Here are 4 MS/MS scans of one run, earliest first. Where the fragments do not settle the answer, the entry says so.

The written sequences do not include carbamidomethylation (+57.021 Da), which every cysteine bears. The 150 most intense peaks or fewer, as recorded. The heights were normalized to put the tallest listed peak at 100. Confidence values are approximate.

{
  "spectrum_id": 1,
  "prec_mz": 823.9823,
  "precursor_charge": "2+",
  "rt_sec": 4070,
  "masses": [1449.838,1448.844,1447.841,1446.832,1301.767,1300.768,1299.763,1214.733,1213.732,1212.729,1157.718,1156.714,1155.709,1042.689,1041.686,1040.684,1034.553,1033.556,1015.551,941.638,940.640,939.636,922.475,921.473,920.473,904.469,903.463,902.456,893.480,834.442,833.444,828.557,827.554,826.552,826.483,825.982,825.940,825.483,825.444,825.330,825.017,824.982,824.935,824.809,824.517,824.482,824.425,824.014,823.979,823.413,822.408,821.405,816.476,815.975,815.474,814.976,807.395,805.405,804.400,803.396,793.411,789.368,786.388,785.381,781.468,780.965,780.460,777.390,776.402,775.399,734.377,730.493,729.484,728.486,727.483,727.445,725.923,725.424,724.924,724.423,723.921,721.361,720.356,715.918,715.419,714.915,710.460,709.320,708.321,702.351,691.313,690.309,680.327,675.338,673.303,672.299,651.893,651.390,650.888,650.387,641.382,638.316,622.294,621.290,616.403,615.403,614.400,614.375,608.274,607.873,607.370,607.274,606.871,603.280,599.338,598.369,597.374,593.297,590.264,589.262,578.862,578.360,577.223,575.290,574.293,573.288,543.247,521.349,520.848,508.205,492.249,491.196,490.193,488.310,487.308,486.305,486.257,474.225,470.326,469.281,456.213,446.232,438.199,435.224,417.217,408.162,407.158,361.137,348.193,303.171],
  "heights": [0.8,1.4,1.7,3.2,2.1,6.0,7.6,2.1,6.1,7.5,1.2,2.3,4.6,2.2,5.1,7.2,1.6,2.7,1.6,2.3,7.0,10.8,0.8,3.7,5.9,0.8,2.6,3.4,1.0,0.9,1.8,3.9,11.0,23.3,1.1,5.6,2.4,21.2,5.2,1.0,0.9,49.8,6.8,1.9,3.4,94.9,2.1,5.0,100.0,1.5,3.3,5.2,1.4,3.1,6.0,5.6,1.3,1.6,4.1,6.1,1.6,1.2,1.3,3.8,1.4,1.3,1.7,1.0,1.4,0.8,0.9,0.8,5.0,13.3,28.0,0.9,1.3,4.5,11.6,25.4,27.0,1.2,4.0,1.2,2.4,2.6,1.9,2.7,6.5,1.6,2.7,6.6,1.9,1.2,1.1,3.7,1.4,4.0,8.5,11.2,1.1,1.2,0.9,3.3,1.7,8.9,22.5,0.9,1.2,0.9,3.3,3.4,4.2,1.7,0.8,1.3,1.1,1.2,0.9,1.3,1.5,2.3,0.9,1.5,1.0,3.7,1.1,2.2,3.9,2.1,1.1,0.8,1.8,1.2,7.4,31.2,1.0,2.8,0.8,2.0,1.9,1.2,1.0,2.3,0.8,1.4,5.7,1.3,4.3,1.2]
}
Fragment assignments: none
Suggested sequence: no peptide assigned

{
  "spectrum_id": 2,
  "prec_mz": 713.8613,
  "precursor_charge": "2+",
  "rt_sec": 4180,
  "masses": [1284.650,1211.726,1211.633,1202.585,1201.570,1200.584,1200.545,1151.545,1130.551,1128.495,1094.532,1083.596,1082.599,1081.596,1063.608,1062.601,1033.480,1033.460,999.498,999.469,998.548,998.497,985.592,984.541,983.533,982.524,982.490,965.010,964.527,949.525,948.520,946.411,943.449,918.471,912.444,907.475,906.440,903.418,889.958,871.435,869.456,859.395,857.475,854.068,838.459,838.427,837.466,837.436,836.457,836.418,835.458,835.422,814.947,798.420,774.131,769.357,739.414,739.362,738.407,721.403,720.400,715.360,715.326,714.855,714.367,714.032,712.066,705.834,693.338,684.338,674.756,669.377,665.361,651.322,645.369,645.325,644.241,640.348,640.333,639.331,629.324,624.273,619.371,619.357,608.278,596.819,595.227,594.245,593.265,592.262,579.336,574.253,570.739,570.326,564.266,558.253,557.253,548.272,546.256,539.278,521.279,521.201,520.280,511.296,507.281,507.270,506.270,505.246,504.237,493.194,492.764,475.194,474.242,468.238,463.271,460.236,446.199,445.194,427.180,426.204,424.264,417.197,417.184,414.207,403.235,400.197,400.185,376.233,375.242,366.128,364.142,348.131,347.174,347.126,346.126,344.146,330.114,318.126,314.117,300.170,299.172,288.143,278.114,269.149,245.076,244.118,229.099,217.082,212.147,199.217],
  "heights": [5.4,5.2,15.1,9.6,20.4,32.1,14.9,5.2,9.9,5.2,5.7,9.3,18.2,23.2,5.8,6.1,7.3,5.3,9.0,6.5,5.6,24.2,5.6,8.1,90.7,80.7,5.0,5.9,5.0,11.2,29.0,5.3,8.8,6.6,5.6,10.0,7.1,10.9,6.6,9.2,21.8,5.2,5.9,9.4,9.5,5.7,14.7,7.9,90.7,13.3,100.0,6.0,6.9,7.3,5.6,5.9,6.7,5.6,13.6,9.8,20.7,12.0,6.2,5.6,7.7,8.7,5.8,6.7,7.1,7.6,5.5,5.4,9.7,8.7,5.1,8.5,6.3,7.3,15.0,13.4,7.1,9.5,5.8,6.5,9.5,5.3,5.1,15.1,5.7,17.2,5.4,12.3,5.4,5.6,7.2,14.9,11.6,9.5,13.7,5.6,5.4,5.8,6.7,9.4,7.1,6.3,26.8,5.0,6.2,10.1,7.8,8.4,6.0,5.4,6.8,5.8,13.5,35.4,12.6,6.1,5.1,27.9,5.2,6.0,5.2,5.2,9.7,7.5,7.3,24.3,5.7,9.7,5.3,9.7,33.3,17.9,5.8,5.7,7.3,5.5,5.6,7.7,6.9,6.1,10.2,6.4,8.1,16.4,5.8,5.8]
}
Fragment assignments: 639.33 is y5; 738.41 is y6; 835.46 is y7; 982.52 is y8; 1081.60 is y9; 217.08 is b2; 346.13 is b3; 445.19 is b4; 592.26 is b5; 720.40 is y6-18; 964.53 is y8-18; 596.82 is y10-18(2+); 427.18 is b4-18; 574.25 is b5-18; 318.13 is a3; 417.20 is a4; 564.27 is a5; 344.15 is internal DEV; 347.13 is b3+i; 446.20 is b4+i; 593.27 is b5+i; 721.40 is y6-18+i; 739.41 is y6+i; 836.46 is y7+i; 837.47 is y7+2i; 983.53 is y8+i; 984.54 is y8+2i; 1082.60 is y9+i; 1083.60 is y9+2i
Suggested sequence: TDEVFPVE[Methyl]SYVK, 80% or other, 20%

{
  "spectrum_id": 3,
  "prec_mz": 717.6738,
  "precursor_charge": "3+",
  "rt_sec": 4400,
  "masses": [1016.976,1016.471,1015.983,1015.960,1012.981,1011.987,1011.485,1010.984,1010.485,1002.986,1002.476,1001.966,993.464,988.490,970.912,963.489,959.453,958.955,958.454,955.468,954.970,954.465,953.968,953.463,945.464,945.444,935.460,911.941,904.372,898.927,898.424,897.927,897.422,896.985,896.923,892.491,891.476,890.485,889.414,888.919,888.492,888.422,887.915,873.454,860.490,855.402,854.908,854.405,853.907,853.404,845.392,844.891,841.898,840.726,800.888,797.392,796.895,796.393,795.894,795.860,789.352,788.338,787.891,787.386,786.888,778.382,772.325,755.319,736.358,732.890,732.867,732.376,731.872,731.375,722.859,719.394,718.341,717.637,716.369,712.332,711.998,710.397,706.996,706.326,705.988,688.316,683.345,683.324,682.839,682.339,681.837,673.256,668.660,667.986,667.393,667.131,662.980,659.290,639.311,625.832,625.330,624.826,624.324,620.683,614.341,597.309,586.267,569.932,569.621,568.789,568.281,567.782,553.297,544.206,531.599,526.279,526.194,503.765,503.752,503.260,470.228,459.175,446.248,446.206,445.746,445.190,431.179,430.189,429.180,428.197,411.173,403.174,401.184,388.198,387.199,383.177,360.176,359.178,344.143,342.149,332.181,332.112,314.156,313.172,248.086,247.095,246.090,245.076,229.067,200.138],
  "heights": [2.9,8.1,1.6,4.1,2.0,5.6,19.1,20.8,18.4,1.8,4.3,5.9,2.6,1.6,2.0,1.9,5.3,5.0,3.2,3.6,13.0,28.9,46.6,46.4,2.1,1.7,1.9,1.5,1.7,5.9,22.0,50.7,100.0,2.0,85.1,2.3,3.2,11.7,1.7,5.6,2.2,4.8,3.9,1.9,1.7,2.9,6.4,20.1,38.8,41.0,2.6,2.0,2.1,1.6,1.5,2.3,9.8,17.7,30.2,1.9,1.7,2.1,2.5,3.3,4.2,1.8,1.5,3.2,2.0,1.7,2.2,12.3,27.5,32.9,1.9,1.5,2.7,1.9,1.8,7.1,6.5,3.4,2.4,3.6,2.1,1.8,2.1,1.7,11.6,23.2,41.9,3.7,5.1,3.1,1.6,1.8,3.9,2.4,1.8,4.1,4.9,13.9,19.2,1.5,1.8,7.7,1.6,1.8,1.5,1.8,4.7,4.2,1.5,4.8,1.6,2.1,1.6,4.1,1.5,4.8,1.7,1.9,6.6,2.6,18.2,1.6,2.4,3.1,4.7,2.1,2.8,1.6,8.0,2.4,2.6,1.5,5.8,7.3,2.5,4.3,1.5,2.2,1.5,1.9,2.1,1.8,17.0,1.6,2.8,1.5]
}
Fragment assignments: 387.20 is y3; 890.49 is y7; 445.75 is y7(2+); 503.26 is y8(2+); 567.78 is y9(2+); 624.32 is y10(2+); 681.84 is y11(2+); 731.38 is y12(2+); 795.89 is y13(2+); 853.40 is y14(2+); 896.92 is y15(2+); 953.46 is y16(2+); 1010.49 is y17(2+); 246.09 is b2; 359.18 is b3; 446.21 is b4; 789.35 is b7; 904.37 is b8; 710.40 is y6-17; 873.45 is y7-17; 988.49 is y8-17; 722.86 is y12-17(2+); 786.89 is y13-18(2+); 844.89 is y14-17(2+); 887.92 is y15-18(2+); 1001.97 is y17-17(2+); 229.07 is b2-17; 342.15 is b3-17; 428.20 is b4-18; 429.18 is b4-17; 544.21 is b5-17; 673.26 is b6-17; 772.33 is b7-17; 712.00 is parent-17(3+); 245.08 is internal DE; 332.11 is internal SDE; 344.14 is internal DEV; 431.18 is internal SDEV; 445.19 is internal LSDE; 459.18 is internal DEVD; 247.10 is b2+i; 446.25 is y7(2+)+i; 503.77 is y8(2+)+i; 568.28 is y9(2+)+i; 624.83 is y10(2+)+i; 625.33 is y10(2+)+2i; 625.83 is y10(2+)+3i; 682.34 is y11(2+)+i; 682.84 is y11(2+)+2i; 683.35 is y11(2+)+3i; 712.33 is parent-17(3+)+i; 731.87 is y12(2+)+i; 732.38 is y12(2+)+2i; 787.39 is y13-18(2+)+i; 787.89 is y13-18(2+)+2i; 796.39 is y13(2+)+i; 796.90 is y13(2+)+2i; 797.39 is y13(2+)+3i; 845.39 is y14-17(2+)+i; 853.91 is y14(2+)+i; 854.41 is y14(2+)+2i; 854.91 is y14(2+)+3i; 888.42 is y15-18(2+)+i; 888.92 is y15-18(2+)+2i; 889.41 is y15-18(2+)+3i; 897.42 is y15(2+)+i; 897.93 is y15(2+)+2i; 898.42 is y15(2+)+3i; 953.97 is y16(2+)+i; 954.47 is y16(2+)+2i; 954.97 is y16(2+)+3i; 1002.48 is y17-17(2+)+i; 1002.99 is y17-17(2+)+2i; 1010.98 is y17(2+)+i; 1011.49 is y17(2+)+2i; 1011.99 is y17(2+)+3i
Suggested sequence: MNLSDEVDLEDYVAR[Methyl]PDR, 50% or MNLSDEVDLEDYVARPD[Methyl]R, 5% or other, 45%

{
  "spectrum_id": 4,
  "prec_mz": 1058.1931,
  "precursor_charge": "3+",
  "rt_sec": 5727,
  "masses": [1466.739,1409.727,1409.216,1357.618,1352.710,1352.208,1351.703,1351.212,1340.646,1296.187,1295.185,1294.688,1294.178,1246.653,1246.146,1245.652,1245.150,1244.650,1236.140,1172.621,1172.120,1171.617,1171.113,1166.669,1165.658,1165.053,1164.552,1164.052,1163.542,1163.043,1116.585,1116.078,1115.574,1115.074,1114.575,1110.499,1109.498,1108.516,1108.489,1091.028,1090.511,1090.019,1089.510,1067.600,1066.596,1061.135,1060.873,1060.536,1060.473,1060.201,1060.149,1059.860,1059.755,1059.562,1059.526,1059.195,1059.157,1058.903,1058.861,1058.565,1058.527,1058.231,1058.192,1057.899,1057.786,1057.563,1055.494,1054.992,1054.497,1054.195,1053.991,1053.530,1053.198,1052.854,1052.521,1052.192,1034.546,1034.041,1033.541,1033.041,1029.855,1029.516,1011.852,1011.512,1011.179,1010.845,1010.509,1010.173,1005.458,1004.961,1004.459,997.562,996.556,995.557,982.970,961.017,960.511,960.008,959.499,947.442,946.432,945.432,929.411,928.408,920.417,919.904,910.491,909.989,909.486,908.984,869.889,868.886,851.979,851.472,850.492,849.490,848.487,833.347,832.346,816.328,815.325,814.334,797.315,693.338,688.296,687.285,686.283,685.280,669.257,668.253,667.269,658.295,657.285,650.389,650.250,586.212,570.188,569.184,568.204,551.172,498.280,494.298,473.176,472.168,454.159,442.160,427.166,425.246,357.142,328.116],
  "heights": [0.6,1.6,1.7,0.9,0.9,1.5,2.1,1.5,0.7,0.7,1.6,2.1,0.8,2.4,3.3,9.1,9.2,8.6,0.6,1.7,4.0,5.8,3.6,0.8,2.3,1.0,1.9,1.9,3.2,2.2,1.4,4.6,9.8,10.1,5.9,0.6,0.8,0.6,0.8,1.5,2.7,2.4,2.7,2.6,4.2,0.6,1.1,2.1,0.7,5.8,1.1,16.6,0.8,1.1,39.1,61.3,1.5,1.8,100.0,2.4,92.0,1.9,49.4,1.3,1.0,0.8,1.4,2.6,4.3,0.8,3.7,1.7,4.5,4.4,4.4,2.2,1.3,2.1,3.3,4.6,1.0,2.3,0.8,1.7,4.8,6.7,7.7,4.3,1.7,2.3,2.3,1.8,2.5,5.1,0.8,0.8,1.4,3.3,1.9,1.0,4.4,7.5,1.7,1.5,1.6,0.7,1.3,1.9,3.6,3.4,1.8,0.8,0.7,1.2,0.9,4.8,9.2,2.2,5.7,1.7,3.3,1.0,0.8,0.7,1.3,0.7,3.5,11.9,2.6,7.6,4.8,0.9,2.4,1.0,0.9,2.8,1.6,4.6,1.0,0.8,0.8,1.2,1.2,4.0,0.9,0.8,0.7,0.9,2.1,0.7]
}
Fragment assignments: 494.30 is y4; 650.39 is y6; 848.49 is y8; 995.56 is y9; 498.28 is y9(2+); 1066.60 is y10; 1165.66 is y11; 851.47 is y17(2+); 908.98 is y18(2+); 959.50 is y19(2+); 1033.04 is y20(2+); 1114.58 is y21(2+); 1171.11 is y22(2+); 1244.65 is y23(2+); 1294.18 is y24(2+); 1351.21 is y25(2+); 1010.17 is y28(3+); 357.14 is b4; 472.17 is b5; 586.21 is b6; 685.28 is b7; 832.35 is b8; 945.43 is b9; 1108.49 is b10; 868.89 is b16(2+); 1004.46 is b19(2+); 1053.99 is b20(2+); 1089.51 is b21(2+); 1163.04 is b22(2+); 1236.14 is y23-17(2+); 454.16 is b5-18; 568.20 is b6-18; 569.18 is b6-17; 667.27 is b7-18; 668.25 is b7-17; 814.33 is b8-18; 815.33 is b8-17; 928.41 is b9-17; 657.29 is a7; 1052.19 is parent-18(3+); 1058.19 is parent(3+); 328.12 is internal PDD; 442.16 is internal PDDN; 688.30 is internal PDDNVF; 570.19 is b6-17+i; 669.26 is b7-17+i; 686.28 is b7+i; 687.29 is b7+2i; 816.33 is b8-17+i; 833.35 is b8+i; 849.49 is y8+i; 850.49 is y8+2i; 851.98 is y17(2+)+i; 909.49 is y18(2+)+i; 909.99 is y18(2+)+2i; 910.49 is y18(2+)+3i; 929.41 is b9-17+i; 946.43 is b9+i; 947.44 is b9+2i; 960.01 is y19(2+)+i; 960.51 is y19(2+)+2i; 961.02 is y19(2+)+3i; 996.56 is y9+i; 997.56 is y9+2i; 1004.96 is b19(2+)+i; 1005.46 is b19(2+)+2i; 1010.51 is y28(3+)+i; 1010.85 is y28(3+)+2i; 1011.18 is y28(3+)+3i; 1033.54 is y20(2+)+i; 1034.04 is y20(2+)+2i; 1034.55 is y20(2+)+3i; 1052.52 is parent-18(3+)+i; 1052.85 is parent-18(3+)+2i; 1053.20 is parent-18(3+)+3i; 1054.50 is b20(2+)+i; 1054.99 is b20(2+)+2i; 1055.49 is b20(2+)+3i; 1058.53 is parent(3+)+i; 1058.86 is parent(3+)+2i; 1059.20 is parent(3+)+3i; 1067.60 is y10+i; 1090.02 is b21(2+)+i; 1090.51 is b21(2+)+2i; 1109.50 is b10+i; 1110.50 is b10+2i; 1115.07 is y21(2+)+i; 1115.57 is y21(2+)+2i; 1116.08 is y21(2+)+3i; 1163.54 is b22(2+)+i; 1164.05 is b22(2+)+2i; 1164.55 is b22(2+)+3i; 1166.67 is y11+i; 1171.62 is y22(2+)+i; 1172.12 is y22(2+)+2i; 1172.62 is y22(2+)+3i; 1245.15 is y23(2+)+i; 1245.65 is y23(2+)+2i; 1246.15 is y23(2+)+3i; 1294.69 is y24(2+)+i; 1295.19 is y24(2+)+2i; 1351.70 is y25(2+)+i; 1352.21 is y25(2+)+2i; 1352.71 is y25(2+)+3i
Suggested sequence: SGPDDNVFIYFTDHGATGLVAFPTGVLYAK, 99%
Cleavages seen: 18 of 29 | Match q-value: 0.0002 | Order not shown by the fragments: S1-G2, P3-D4, H14-A16, T17-L19, P23-T24, G25-V26, L27-K30

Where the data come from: Biological source: Adineta vaga. The proteins were cleaved with trypsin. What were the spectra measured on? timsTOF Pro.